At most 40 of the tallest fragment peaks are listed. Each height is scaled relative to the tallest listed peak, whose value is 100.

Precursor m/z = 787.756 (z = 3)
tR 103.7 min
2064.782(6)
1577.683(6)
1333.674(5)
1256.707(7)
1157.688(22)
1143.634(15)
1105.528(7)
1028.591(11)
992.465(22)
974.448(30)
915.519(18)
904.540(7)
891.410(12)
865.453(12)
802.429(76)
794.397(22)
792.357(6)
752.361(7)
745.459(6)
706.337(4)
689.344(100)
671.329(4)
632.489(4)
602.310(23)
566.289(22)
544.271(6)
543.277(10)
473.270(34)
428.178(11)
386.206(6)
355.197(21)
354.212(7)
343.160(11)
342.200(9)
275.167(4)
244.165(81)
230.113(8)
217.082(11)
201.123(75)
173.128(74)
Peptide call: TVVDQYGQTILDLLLSETQPK
How sure: 99%
Other possibilities: none
Share of listed intensity explained: 81%; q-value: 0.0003
Explained peaks:
mz,ion
244.165,y2
473.270,y4
602.310,y5
689.344,y6
802.429,y7
915.519,y8
1028.591,y9
1143.634,y10
1256.707,y11
201.123,b2
543.277,b5
706.337,b6
891.410,b8
992.465,b9
1333.674,b12
354.212,y3-H2O
355.197,y3-NH3
671.329,y6-H2O
974.448,b9-H2O
173.128,a2
217.082,int(SE)
230.113,int(QT)
342.200,int(ILD)
343.160,int(VDQ)

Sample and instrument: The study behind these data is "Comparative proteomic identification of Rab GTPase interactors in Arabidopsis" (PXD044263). Derived from Arabidopsis thaliana. Recorded for this sample: strain: Col-0; material: roots; treatment: naphthyl acetic acid; dose: 5 µM; time: 3 days after treatment (17 days growth); medium: 0.3x Murashige and Skoog, 1% sucrose, liquid; extract: anti-GFP co-immunoprecipitation of crosslinked microsomes. Cleaved with trypsin. MS/MS acquired on Q Exactive.